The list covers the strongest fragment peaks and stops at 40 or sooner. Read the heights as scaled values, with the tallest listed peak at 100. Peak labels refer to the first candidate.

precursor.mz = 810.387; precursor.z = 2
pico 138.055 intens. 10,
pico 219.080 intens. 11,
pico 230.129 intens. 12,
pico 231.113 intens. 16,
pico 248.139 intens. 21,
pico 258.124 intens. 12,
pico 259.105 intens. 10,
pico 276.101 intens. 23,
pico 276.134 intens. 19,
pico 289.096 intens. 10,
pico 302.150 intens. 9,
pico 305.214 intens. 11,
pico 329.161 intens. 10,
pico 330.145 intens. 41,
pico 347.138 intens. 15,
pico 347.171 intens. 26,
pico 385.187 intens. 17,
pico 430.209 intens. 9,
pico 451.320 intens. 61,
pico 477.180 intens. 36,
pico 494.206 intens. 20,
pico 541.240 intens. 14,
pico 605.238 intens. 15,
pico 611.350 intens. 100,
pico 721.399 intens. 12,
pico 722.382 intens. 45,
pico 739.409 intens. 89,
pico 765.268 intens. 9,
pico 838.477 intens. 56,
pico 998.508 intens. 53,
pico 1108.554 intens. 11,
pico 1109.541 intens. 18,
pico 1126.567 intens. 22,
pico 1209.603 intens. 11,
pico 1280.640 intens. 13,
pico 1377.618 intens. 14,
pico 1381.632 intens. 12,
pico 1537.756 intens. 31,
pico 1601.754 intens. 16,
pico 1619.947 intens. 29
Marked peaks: {"451.32": "y(1) +K[TMTpro]", "611.35": "y(2) +C[Carbamidomethyl]", "739.41": "y(3) +Q", "838.48": "y(4) +V", "998.51": "y(5) +C[Carbamidomethyl]", "1126.57": "y(6) +Q", "276.13": "b(2) +QF", "347.17": "b(3) +A", "494.21": "b(4) +M[Oxidation]", "721.40": "y(3)-H2O", "722.38": "y(3)-NH3", "1109.54": "y(6)-NH3", "1209.60": "y(7)-CH4SO", "1280.64": "y(8)-CH4SO", "258.12": "b(2)-H2O", "259.11": "b(2)-NH3", "329.16": "b(3)-H2O", "330.15": "b(3)-NH3", "430.21": "b(4)-CH4SO", "477.18": "b(4)-NH3", "605.24": "b(5)-NH3", "765.27": "b(6)-NH3", "248.14": "a(2)", "219.08": "int. AM[Oxidation]", "276.10": "int. M[Oxidation]Q", "289.10": "int. QC[Carbamidomethyl]", "347.14": "int. AM[Oxidation]Q", "305.21": "intact tag"}
Peptide: QFAM[Oxidation]QC[Carbamidomethyl]VQC[Carbamidomethyl]K[TMTpro]
Est. probability: 0.99
Modifications: oxidation on M4, carbamidomethylation on C6, carbamidomethylation on C9 and a TMTpro tag on K10
Matched intensity: 80%
Cleavages seen: 8 of 9
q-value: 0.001
From protein: Four and a half LIM domains protein 2 (FHL2, A0A9F2R1F9)
Species: Python bivittatus
Measured neutral mass: 1618.759 Da
Residues the ladder does not order: Q1-F2

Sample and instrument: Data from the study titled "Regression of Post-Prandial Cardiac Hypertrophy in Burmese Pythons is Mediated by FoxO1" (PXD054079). The sample material stems from Python bivittatus. Recorded for this sample: material: heart ventricle tissue; mixed: pooled feeding timepoints (TMT multiplex). Protease used: trypsin. MS used: Q Exactive HF-X. Fragment m/z values are singly charged equivalents where a charge could be assigned, and as recorded otherwise.